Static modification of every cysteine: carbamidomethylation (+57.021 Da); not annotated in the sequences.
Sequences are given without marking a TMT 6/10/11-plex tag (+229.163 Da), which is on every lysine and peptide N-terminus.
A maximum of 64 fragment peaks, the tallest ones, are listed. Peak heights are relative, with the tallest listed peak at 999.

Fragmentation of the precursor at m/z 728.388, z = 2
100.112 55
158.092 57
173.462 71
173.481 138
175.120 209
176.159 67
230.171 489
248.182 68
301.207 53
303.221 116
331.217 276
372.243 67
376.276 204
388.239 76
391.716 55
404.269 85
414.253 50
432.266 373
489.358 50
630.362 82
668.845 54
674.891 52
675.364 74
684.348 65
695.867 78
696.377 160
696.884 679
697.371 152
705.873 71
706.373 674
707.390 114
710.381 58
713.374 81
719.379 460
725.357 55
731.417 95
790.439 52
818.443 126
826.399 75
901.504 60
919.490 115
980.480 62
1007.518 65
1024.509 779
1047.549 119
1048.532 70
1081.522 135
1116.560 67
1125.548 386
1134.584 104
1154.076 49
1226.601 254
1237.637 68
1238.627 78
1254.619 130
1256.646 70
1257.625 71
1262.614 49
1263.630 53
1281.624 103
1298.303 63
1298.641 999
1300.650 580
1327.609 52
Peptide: TTPTTSTQSFR
Probability correct: 99%
Modified residues: only the fixed ones; Monoisotopic mass: 1454.7568 Da; Intensity explained: 40%; Species: Chlamydomonas reinhardtii
Fragment annotation:
* 175.120 = y1+
* 725.357 = y6+
* 826.399 = y7+
* 1024.509 = y9+
* 1125.548 = y10+
* 331.217 = b1+
* 432.266 = b2+
* 630.362 = b4+
* 731.417 = b5+
* 818.443 = b6+
* 919.490 = b7+
* 1047.549 = b8+
* 1134.584 = b9+
* 158.092 = y1-NH3+
* 414.253 = b2-H2O+
* 1116.560 = b9-H2O+
* 1263.630 = b10-H2O+
* 303.221 = a1+
* 404.269 = a2+
* 719.379 = precursor-H2O++
* 230.171 = whole tag

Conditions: This sample is of Chlamydomonas reinhardtii origin. Enzyme used for proteolysis: trypsin. The fragmentation method was HCD, and the measurements were made on Orbitrap Fusion.